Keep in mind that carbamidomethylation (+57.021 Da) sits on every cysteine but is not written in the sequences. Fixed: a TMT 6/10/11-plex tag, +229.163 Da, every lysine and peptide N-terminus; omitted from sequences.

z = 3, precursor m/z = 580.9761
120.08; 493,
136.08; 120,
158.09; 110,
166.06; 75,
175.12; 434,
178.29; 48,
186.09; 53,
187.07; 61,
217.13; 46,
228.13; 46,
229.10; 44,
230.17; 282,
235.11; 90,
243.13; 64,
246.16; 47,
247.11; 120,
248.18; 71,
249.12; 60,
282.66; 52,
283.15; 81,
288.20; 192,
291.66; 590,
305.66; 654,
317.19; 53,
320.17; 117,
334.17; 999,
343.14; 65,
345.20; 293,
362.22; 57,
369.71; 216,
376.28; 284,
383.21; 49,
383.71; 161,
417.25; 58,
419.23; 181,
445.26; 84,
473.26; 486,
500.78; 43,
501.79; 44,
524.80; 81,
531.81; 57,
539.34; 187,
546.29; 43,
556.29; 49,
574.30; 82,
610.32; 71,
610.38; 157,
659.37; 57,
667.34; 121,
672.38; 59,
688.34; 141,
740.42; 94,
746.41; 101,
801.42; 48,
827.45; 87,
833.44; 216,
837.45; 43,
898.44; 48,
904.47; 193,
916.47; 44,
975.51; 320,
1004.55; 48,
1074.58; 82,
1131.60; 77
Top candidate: DQHGVAASSLEELR
Estimated confidence: high
Chemical formula: C70[13C]4H122N21[15N]O26
Calculated mass: 1739.9005 Da
Bond coverage: 13 of 13
Source protein: DNA fragmentation factor subunit alpha (Dffa, O54786)
Protein positions: 30-43
Protein's organism: Mus musculus
Precursor neutral mass: 1739.906 Da
Order taken from the database: none
Assignments:
120.08; 493 ?,
136.08; 120 ?,
158.09; 110 y1-17,
166.06; 75 ?,
175.12; 434 y1,
178.29; 48 ?,
186.09; 53 ?,
187.07; 61 ?,
217.13; 46 ?,
228.13; 46 internal GVA,
229.10; 44 ?,
230.17; 282 tag ion,
235.11; 90 ?,
243.13; 64 internal LE,
246.16; 47 ?,
247.11; 120 ?,
248.18; 71 ?,
249.12; 60 ?,
282.66; 52 ?,
283.15; 81 ?,
288.20; 192 y2,
291.66; 590 ?,
305.66; 654 b3^2+,
317.19; 53 ?,
320.17; 117 ?,
334.17; 999 b4^2+,
343.14; 65 ?,
345.20; 293 b1,
362.22; 57 ?,
369.71; 216 ?,
376.28; 284 ?,
383.21; 49 ?,
383.71; 161 b5^2+,
417.25; 58 y3,
419.23; 181 b6^2+,
445.26; 84 a2,
473.26; 486 b2,
500.78; 43 ?,
501.79; 44 ?,
524.80; 81 ?,
531.81; 57 ?,
539.34; 187 ?,
546.29; 43 y4,
556.29; 49 ?,
574.30; 82 ?,
610.32; 71 b3,
610.38; 157 ?,
659.37; 57 y5,
667.34; 121 b4,
672.38; 59 ?,
688.34; 141 ?,
740.42; 94 ?,
746.41; 101 y6,
801.42; 48 ?,
827.45; 87 ?,
833.44; 216 y7,
837.45; 43 b6,
898.44; 48 ?,
904.47; 193 y8,
916.47; 44 ?,
975.51; 320 y9,
1004.55; 48 ?,
1074.58; 82 y10,
1131.60; 77 y11

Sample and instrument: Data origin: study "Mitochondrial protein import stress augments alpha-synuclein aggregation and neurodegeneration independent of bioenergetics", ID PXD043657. Taxon: Mus musculus. The sample: material: spinal cord, Triton X-100 insoluble fraction; extract: 0.5% Triton X-100 insoluble fraction. Cleaved with trypsin. Acquisition was done on Orbitrap Fusion Lumos.